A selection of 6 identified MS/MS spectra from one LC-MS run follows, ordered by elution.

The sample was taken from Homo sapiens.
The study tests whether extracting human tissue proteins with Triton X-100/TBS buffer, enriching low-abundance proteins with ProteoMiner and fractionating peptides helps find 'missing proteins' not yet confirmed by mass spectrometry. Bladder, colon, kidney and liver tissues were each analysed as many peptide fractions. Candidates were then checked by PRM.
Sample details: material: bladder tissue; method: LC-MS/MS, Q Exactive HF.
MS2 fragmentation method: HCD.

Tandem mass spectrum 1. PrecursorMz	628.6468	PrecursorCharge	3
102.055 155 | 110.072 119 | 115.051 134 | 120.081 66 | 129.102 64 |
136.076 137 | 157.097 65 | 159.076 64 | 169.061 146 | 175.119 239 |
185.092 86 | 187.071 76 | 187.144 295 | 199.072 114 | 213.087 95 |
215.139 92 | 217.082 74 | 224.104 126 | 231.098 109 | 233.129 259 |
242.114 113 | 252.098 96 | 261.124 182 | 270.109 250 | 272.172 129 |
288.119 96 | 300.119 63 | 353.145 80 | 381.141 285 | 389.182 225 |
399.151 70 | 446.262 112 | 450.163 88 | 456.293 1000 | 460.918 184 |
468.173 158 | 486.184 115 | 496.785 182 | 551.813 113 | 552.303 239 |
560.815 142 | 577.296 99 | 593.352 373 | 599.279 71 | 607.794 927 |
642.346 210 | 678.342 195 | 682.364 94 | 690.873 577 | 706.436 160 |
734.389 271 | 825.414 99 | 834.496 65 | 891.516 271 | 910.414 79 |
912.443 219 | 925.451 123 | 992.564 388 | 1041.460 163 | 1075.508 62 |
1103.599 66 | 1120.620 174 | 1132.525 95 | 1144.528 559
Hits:
1) EGTESPYQTGQLHPAIR (confidence 99%)
Chemical formula: C81H126N24O28; Calculated monoisotopic mass: 1882.9173 Da; Error: +0.7 ppm; Cleavages seen: 13 of 16
Annotated peaks:
m/z 456.293: y(4)
m/z 690.873: y(12)(2+)
m/z 992.564: y(9)
m/z 593.352: y(5)
m/z 734.389: y(13)(2+)
m/z 891.516: y(8)
m/z 233.129: internal-PY-CO
m/z 270.109: b(3)-H2O
m/z 552.303: y(10)-NH3(2+)
m/z 175.119: y(1)
m/z 389.182: internal-PYQ
m/z 642.346: y(11)(2+)
m/z 496.785: y(9)(2+)
m/z 261.124: internal-PY
m/z 1120.620: y(10)
m/z 706.436: y(6)
m/z 102.055: a(1)
m/z 169.061: b(2)-H2O
m/z 560.815: y(10)(2+)
m/z 136.076: immonium Y
m/z 110.072: immonium H
m/z 486.184: b(5)-H2O
m/z 199.072: internal-ES-H2O
m/z 551.813: y(10)-H2O(2+)
m/z 446.262: y(8)(2+)
m/z 231.098: internal-TE
m/z 288.119: b(3)
m/z 213.087: internal-TE-H2O
m/z 682.364: y(12)-NH3(2+)
m/z 185.092: internal-SP
m/z 187.071: b(2)
m/z 217.082: internal-ES
m/z 399.151: b(4)-H2O
m/z 1103.599: y(10)-NH3
m/z 834.496: y(7)
m/z 157.097: internal-SP-CO
m/z 159.076: a(2)

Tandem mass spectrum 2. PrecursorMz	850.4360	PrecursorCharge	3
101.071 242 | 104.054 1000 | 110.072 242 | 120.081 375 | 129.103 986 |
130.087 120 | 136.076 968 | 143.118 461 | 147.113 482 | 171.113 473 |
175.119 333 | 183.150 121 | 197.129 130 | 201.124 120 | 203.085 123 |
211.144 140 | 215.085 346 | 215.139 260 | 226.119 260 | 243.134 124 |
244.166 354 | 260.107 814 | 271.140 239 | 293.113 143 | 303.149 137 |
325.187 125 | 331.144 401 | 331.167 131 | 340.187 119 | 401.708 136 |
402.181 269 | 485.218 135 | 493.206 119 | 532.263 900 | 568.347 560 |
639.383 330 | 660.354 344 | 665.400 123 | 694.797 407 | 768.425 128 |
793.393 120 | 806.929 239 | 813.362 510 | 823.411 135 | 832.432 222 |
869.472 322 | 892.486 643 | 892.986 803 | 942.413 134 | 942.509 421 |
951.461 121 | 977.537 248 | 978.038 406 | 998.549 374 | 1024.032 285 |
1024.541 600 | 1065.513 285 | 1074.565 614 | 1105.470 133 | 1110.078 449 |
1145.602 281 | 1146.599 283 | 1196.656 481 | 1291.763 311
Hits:
1) GAMAATYSALNSSKPTPQLKPIESS (confidence 90%)
Chemical formula: C110H181N29O38S; Calculated monoisotopic mass: 2548.2843 Da; Error: +0.7 ppm; Cleavages seen: 10 of 24
Annotated peaks:
m/z 104.054: immonium M
m/z 136.076: immonium Y
m/z 532.263: y(5)
m/z 260.107: b(3)
m/z 1074.565: y(20)(2+)
m/z 1024.541: y(19)(2+) isotope
m/z 1196.656: y(11)
m/z 1110.078: y(21)(2+)
m/z 942.509: y(18)(2+)
m/z 331.144: b(4)
m/z 998.549: y(9)
m/z 660.354: y(6)
m/z 1024.032: y(19)(2+)
m/z 1145.602: y(22)(2+)
m/z 402.181: b(5)
m/z 101.071: a(2)
m/z 806.929: y(15)(2+)
m/z 303.149: a(4)
m/z 485.218: b(6)-H2O
m/z 665.400: internal-PTPQLK
m/z 340.187: internal-PIE

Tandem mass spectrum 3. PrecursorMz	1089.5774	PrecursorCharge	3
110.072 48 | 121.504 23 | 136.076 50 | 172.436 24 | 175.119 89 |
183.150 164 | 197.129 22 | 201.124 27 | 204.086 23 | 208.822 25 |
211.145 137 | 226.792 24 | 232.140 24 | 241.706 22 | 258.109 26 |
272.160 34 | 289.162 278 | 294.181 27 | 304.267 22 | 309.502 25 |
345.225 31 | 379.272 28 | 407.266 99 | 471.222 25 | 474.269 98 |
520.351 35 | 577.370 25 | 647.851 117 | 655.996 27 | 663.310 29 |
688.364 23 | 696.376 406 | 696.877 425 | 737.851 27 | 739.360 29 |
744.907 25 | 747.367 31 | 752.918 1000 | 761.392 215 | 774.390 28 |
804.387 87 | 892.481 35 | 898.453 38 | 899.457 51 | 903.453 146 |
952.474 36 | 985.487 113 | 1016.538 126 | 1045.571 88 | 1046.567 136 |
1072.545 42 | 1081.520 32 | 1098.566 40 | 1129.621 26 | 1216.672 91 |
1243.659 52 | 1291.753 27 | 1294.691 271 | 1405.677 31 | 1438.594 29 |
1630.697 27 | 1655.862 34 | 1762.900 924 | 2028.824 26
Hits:
1) ISGYRLAC[Carbamidomethyl]KEAVRYINENLIVNTDELGR (confidence 90%)
Chemical formula: C141H232N42O45S; Calculated monoisotopic mass: 3265.6877 Da; Error: +6.9 ppm; Cleavages seen: 12 of 27
Annotated peaks:
m/z 1762.900: y(15)
m/z 289.162: b(5)(2+)
m/z 903.453: y(8)
m/z 1016.538: y(9)
m/z 474.269: y(4)
m/z 175.119: y(1)
m/z 804.387: y(7)
m/z 1243.659: y(11)
m/z 136.076: immonium Y
m/z 345.225: y(3)
m/z 201.124: b(2)
m/z 1129.621: y(10)
m/z 471.222: internal-INEN
m/z 232.140: y(2)

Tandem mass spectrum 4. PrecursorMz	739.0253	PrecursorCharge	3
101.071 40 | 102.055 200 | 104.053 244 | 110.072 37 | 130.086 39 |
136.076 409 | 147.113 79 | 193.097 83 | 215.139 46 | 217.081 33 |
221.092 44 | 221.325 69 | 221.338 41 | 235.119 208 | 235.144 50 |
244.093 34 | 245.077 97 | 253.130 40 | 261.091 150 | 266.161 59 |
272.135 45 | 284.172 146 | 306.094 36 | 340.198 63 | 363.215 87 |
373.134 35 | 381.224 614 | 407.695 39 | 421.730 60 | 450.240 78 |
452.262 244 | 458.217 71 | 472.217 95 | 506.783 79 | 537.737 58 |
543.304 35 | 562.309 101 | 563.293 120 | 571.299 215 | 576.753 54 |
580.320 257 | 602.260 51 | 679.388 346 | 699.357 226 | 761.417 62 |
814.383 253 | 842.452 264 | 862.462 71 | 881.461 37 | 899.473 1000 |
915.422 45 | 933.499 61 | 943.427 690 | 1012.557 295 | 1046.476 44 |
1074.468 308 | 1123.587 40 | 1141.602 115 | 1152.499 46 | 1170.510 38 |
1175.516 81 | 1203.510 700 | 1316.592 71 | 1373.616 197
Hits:
1) DRWIQDEMELGYVQAPHK (confidence 99%)
Chemical formula: C98H147N27O30S; Calculated monoisotopic mass: 2214.0528 Da; Error: +0.6 ppm; Cleavages seen: 16 of 17
Annotated peaks:
m/z 899.473: y(8)
m/z 1203.510: b(9)
m/z 943.427: b(7)
m/z 381.224: y(3)
m/z 136.076: immonium Y
m/z 679.388: y(6)
m/z 1074.468: b(8)
m/z 1012.557: y(9)
m/z 842.452: y(7)
m/z 580.320: y(5)
m/z 814.383: b(6)
m/z 104.053: immonium M
m/z 452.262: y(4)
m/z 699.357: b(5)
m/z 571.299: b(4)
m/z 235.119: internal-PH
m/z 102.055: immonium E
m/z 1373.616: b(11)
m/z 261.091: internal-EM
m/z 284.172: y(2)
m/z 563.293: y(5)-NH3
m/z 1141.602: y(10)
m/z 245.077: internal-DE
m/z 472.217: b(7)(2+)
m/z 363.215: y(3)-H2O
m/z 193.097: internal-GY-CO
m/z 1175.516: a(9)
m/z 506.783: y(9)(2+)
m/z 147.113: y(1)
m/z 450.240: y(8)(2+)
m/z 1316.592: b(10)
m/z 458.217: b(3)
m/z 340.198: y(6)(2+)
m/z 421.730: y(7)(2+)
m/z 266.161: y(2)-H2O
m/z 537.737: b(8)(2+)
m/z 602.260: b(9)(2+)
m/z 272.135: b(2)
m/z 1046.476: a(8)
m/z 221.092: internal-GY
m/z 1123.587: y(10)-H2O
m/z 101.071: immonium Q
m/z 130.086: y(1)-NH3
m/z 407.695: b(6)(2+)
m/z 110.072: immonium H
m/z 373.134: internal-QDE
m/z 543.304: a(4)
m/z 244.093: internal-QD
m/z 217.081: internal-DE-CO

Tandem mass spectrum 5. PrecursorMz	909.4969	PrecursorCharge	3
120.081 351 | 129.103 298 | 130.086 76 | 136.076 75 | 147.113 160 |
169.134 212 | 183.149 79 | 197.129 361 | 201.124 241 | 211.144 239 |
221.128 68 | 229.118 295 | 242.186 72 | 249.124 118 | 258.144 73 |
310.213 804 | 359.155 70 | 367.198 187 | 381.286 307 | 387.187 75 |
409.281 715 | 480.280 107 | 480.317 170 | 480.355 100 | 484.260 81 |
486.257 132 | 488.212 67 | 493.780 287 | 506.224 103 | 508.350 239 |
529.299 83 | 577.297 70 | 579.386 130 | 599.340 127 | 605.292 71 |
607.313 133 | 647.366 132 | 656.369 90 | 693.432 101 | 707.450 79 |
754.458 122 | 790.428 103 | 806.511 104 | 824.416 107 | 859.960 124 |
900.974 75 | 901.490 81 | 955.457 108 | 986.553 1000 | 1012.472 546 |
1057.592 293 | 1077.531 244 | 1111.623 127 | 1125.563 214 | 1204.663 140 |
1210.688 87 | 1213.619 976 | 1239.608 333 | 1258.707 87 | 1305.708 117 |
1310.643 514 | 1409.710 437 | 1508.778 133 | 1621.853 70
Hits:
1) [Acetyl]-QKGLFHRVPLVVANLGMSEQLGYK (confidence 95%)
Chemical formula: C124H200N34O33S; Calculated monoisotopic mass: 2725.4738 Da; Error: -1.8 ppm; Cleavages seen: 13 of 23
Annotated peaks:
m/z 986.553: b(18)-H2O(2+)
m/z 310.213: internal-VPL
m/z 409.281: internal-VPLV
m/z 1012.472: y(9)
m/z 1310.643: y(12)
m/z 1409.710: y(13)
m/z 120.081: immonium F
m/z 1239.608: y(11)
m/z 129.103: y(1)-H2O
m/z 1125.563: y(10)
m/z 367.198: y(3)
m/z 480.317: internal-PLVVA
m/z 147.113: y(1)
m/z 1508.778: y(14)
m/z 859.960: y(16)(2+)
m/z 955.457: y(8)
m/z 824.416: y(7)
m/z 480.280: y(4)
m/z 130.086: y(1)-NH3
m/z 136.076: immonium Y
m/z 900.974: y(17)-NH3(2+)
m/z 1621.853: y(15)

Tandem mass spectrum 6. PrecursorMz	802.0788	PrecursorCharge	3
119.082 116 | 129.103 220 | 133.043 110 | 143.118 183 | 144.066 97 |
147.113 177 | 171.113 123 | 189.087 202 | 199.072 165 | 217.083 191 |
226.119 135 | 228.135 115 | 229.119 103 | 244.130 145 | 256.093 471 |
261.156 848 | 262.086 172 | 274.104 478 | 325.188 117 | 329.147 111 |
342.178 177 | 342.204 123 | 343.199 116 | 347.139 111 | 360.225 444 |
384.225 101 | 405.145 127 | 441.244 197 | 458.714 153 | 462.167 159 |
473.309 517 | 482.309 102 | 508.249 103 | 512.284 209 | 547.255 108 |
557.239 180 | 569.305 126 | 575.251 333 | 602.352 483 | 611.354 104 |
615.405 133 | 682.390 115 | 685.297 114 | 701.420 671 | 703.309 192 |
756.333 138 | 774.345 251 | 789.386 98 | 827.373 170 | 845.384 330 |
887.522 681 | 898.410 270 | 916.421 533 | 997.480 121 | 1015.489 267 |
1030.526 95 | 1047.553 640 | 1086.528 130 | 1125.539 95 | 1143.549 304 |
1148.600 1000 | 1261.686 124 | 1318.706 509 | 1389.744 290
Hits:
1) DTGMGLGAAAAVAGITC[Carbamidomethyl]SVVELVNK (confidence 99%)
Chemical formula: C101H174N28O35S2; Calculated monoisotopic mass: 2403.2138 Da; Error: +0.3 ppm; Cleavages seen: 21 of 24
Annotated peaks:
m/z 1148.600: y(10)
m/z 261.156: y(2)
m/z 887.522: y(8)
m/z 701.420: y(6)
m/z 1047.553: y(9)
m/z 916.421: b(11)
m/z 473.309: y(4)
m/z 1318.706: y(12)
m/z 602.352: y(5)
m/z 274.104: b(3)
m/z 256.093: b(3)-H2O
m/z 360.225: y(3)
m/z 575.251: b(6)
m/z 845.384: b(10)
m/z 1143.549: b(14)
m/z 1389.744: y(13)
m/z 898.410: b(11)-H2O
m/z 1015.489: b(12)
m/z 774.345: b(9)
m/z 129.103: y(1)-H2O
m/z 189.087: a(2)
m/z 703.309: b(8)
m/z 217.083: b(2)
m/z 143.118: internal-GL-CO
m/z 557.239: b(6)-H2O
m/z 147.113: y(1)
m/z 262.086: internal-TC[Carbamidomethyl]
m/z 827.373: b(10)-H2O
m/z 199.072: b(2)-H2O
m/z 462.167: b(5)
m/z 244.130: y(2)-NH3
m/z 756.333: b(9)-H2O
m/z 1086.528: b(13)
m/z 405.145: b(4)
m/z 1261.686: y(11)
m/z 171.113: internal-GL
m/z 342.204: internal-VEL
m/z 997.480: b(12)-H2O
m/z 343.199: y(3)-NH3
m/z 228.135: internal-GLG
m/z 685.297: b(8)-H2O
m/z 347.139: internal-C[Carbamidomethyl]SV
m/z 133.043: immonium C(cam)
m/z 547.255: a(6)
m/z 229.119: internal-VE
m/z 1030.526: y(9)-NH3
m/z 1125.539: b(14)-H2O